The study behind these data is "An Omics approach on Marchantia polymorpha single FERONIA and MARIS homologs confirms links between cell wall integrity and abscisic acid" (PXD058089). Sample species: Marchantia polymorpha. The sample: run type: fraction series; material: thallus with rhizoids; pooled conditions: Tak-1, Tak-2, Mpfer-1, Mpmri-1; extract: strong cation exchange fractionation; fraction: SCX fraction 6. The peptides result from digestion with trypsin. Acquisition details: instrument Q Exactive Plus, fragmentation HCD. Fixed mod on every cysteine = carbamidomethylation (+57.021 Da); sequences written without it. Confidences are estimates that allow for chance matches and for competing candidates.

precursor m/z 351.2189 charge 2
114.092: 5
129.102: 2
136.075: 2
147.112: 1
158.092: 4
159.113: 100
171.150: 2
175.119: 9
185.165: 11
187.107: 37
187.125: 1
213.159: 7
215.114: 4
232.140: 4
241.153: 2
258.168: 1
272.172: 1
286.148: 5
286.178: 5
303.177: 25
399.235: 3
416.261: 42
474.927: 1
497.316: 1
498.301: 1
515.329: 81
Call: SVVLAGR [very strong, 99%]
Mods: none | Formula: C30H56N10O9 | Calculated monoisotopic mass: 700.4232 Da | Mass error: +0.1 ppm | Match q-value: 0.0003
Labelled peaks:
158.09	y1-NH3
159.11	a2
175.12	y1
185.17	int. VL-CO
187.11	b2
213.16	int. VL
215.11	y2-NH3
232.14	y2
258.17	y5++
286.15	y3-NH3
286.18	b3
303.18	y3
399.24	y4-NH3
416.26	y4
498.30	y5-NH3
515.33	y5